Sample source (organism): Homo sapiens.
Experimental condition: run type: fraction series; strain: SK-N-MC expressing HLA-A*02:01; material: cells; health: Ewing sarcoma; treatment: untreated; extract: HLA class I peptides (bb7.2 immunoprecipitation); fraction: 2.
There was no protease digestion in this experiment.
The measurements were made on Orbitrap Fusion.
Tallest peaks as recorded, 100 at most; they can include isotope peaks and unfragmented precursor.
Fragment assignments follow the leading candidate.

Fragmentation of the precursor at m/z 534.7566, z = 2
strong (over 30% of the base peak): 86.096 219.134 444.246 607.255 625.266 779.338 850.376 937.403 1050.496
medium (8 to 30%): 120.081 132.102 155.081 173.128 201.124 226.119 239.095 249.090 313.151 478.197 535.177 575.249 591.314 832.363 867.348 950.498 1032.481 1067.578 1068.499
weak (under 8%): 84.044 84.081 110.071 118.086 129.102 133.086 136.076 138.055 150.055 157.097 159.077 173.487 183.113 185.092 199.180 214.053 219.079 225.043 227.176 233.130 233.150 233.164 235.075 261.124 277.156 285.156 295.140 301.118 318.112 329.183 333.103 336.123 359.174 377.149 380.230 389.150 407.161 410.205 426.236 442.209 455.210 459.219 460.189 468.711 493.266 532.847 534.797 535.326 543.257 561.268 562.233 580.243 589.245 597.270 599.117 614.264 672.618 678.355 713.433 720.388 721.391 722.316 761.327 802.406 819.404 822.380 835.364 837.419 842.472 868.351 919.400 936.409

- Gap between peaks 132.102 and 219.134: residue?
  Peak-to-peak difference 87.032; matches serine (S), residue mass 87.032.

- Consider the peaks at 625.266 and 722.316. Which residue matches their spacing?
  The peaks are 97.050 apart, matching proline (P) with residue mass 97.053.

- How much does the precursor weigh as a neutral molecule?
  (m/z − 1.00728) × 2 = 1067.499 Da.

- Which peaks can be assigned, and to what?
  imm. L/I at 86.10 | imm. F at 120.08 | y1 at 132.10 | int(PG) at 155.08 | int(SA) at 159.08 | b2-CH4SO at 185.09 | y2-H2O at 201.12 | y2 at 219.13 | int(PGA) at 226.12 | int(M(ox)S) at 235.08 | b2 at 249.09 | int(PGAS) at 313.15 | b3-H2O at 318.11 | y4-H2O at 329.18 | b3 at 336.12 | int(M(ox)SAA) at 377.15 | b4-H2O at 389.15 | b4 at 407.16 | y5-H2O at 426.24 | y5 at 444.25 | b5-H2O at 460.19 | b5 at 478.20 | b6-CH4SO at 561.27 | y6 at 591.31 | a6 at 597.27 | b6-H2O at 607.26 | b6 at 625.27 | b7 at 722.32 | b8-H2O at 761.33 | b8 at 779.34 | y9-H2O at 802.41 | a9 at 822.38 | b9-H2O at 832.36 | b9 at 850.38 | b10-H2O at 919.40 | b10 at 937.40 | precursor at 1068.50

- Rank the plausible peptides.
  TM(ox)SAAFPGASL - confident

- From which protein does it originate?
  DAZ-associated protein 2 (DAZAP2, Q15038), residues 60 to 70.

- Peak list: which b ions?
  b2, b3, b4, b5, b6, b7, b8, b9 and b10.